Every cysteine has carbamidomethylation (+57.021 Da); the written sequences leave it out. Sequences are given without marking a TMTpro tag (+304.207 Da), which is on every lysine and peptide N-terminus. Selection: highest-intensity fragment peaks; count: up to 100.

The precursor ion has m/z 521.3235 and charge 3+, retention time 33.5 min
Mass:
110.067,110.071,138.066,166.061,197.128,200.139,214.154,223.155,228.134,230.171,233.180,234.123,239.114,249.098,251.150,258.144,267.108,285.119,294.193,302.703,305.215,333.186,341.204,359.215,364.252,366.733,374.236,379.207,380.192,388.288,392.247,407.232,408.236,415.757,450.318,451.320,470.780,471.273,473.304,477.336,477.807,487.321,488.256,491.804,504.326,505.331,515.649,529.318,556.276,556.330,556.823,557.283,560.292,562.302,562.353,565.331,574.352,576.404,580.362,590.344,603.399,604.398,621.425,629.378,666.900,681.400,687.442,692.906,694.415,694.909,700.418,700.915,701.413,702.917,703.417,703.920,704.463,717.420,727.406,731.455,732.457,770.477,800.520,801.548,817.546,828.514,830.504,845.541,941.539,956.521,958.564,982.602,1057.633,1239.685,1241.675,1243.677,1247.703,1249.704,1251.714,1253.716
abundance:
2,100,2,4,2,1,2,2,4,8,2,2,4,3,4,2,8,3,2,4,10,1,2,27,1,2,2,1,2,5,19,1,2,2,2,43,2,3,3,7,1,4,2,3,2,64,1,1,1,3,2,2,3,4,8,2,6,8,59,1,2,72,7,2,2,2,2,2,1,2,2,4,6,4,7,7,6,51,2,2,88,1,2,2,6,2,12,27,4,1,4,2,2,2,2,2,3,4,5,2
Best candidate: SLVQIHEK
ID confidence: 0.50
Runners-up: SIVQIHEK - 0.50
Mass alone cannot separate the I and L versions.
Observed mass: 1560.949 Da
Assignments (first sequence):
y1+	451.320
y2+	580.362
y3+	717.420
y3++	359.215
y4+	830.504
y4++	415.757
y5+	958.564
y6+	1057.633
y6++	529.318
b1+	392.247
b2+	505.331
b3+	604.398
b4+	732.457
b5+	845.541
b6+	982.602
b6++	491.804
b7++	556.330
y2-H2O+	562.353
y5-NH3+	941.539
y5-H2O++	470.780
y5-NH3++	471.273
b2-H2O+	487.321
b5-NH3+	828.514
a1+	364.252
a2+	477.336
a3+	576.404
a4+	704.463
a5+	817.546
p-NH3+++	515.649
int. VQ-CO	200.139
int. IH-CO	223.155
int. VQ	228.134
int. HE-CO	239.114
int. HE-H2O	249.098
int. IH	251.150
int. HE	267.108
int. QIH	379.207
int. IHE	380.192
Imm-H	110.071
intact tag	305.215

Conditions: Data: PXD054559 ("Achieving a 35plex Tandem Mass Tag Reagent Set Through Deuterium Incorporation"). Material from Homo sapiens was analysed. The sample: material: cells. Protease used: trypsin. MS2 fragmentation method: HCD.